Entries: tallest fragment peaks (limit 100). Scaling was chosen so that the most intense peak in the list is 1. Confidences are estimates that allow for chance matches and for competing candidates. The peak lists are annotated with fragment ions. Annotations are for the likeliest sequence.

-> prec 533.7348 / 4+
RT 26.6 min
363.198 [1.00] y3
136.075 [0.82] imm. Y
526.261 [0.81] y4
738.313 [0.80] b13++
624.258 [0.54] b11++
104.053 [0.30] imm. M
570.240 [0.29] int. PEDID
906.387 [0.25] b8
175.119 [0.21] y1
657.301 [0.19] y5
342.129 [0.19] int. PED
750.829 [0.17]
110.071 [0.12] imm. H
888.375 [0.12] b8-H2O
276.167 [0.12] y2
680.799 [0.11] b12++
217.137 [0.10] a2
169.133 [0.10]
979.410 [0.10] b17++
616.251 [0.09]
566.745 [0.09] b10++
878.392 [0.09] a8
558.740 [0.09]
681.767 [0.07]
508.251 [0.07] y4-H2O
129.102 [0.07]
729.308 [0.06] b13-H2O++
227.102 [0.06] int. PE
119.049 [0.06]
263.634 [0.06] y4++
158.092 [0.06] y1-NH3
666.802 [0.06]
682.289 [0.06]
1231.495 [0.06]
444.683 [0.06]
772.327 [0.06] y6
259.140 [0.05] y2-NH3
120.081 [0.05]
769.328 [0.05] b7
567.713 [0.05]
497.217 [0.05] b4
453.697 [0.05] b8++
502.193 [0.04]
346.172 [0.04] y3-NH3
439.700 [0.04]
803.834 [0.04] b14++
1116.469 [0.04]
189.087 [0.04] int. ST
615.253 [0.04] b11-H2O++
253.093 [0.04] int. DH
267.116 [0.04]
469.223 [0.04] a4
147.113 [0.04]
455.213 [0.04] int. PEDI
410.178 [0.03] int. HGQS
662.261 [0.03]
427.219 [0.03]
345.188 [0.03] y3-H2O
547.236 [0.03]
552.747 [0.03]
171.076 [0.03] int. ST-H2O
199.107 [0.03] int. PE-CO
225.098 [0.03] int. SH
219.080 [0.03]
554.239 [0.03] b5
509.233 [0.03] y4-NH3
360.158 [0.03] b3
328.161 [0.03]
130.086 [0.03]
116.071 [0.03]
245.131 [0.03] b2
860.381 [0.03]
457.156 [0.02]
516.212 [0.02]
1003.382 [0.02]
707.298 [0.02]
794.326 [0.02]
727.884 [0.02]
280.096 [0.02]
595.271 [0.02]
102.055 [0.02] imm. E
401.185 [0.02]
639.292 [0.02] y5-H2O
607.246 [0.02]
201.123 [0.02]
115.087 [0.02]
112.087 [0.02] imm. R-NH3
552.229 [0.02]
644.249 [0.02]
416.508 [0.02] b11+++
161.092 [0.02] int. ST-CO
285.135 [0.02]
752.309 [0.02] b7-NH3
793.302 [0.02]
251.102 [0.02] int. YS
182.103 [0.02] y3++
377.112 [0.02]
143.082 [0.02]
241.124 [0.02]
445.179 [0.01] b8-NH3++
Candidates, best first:
1. LMDHGQSHPEDIDMYSTR, probability 99%
PTMs: none
Elemental formula: C88H134N26O32S2
Error: +0.1 ppm
Explained intensity: 80%

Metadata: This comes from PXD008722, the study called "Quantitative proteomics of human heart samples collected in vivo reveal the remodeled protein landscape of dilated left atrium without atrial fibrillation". Taxon: Homo sapiens. Sample conditions: material: right atrium biopsy; clinical group: mitral valve regurgitation; fraction: 11. Proteins were cut into peptides with trypsin. Spectra were recorded on Q Exactive using HCD fragmentation.